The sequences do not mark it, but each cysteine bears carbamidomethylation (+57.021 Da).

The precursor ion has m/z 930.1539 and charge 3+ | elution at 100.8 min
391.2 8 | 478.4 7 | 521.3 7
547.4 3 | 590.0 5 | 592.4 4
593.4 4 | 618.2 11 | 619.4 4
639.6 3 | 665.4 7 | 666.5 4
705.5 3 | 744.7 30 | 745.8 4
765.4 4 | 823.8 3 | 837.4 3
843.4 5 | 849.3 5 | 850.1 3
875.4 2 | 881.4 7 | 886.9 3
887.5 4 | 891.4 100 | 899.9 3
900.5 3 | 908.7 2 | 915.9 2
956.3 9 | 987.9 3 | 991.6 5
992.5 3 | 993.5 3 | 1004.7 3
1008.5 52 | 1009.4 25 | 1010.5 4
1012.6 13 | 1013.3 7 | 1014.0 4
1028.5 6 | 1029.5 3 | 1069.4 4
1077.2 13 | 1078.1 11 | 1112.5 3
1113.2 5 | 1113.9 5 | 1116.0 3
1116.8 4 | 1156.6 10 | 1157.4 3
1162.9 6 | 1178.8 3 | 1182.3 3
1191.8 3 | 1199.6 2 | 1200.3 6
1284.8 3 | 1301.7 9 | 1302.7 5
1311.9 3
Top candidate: (+43.01)-SLFSSAENEPPVPLVGNWRPPQPVK (prob. 40%); else other (prob. 60%)
Observed mass: 2787.440 Da
Ion assignments:
m/z 391.2: b3
m/z 478.4: b4
m/z 618.2: b6-H2O
m/z 619.4: b6-H2O isotope
m/z 665.4: y6
m/z 666.5: y6 isotope
m/z 744.7: y13(2+)
m/z 765.4: b7
m/z 891.4: b17(2+) or y16(2+)
m/z 1008.5: b9
m/z 1009.4: b9 isotope
m/z 1012.6: y18(2+)
m/z 1077.2: y19(2+)
m/z 1156.6: y21(2+)
m/z 1178.8: y10
m/z 1301.7: b12
m/z 1302.7: b12 isotope

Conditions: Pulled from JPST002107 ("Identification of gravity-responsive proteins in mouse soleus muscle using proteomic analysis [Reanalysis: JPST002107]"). Origin (species): Mus musculus. The protein sample was treated with trypsin for digestion. The instrument was LTQ Orbitrap Elite, and the fragmentation method was CID. Expect fragment mass errors of up to 0.5 m/z.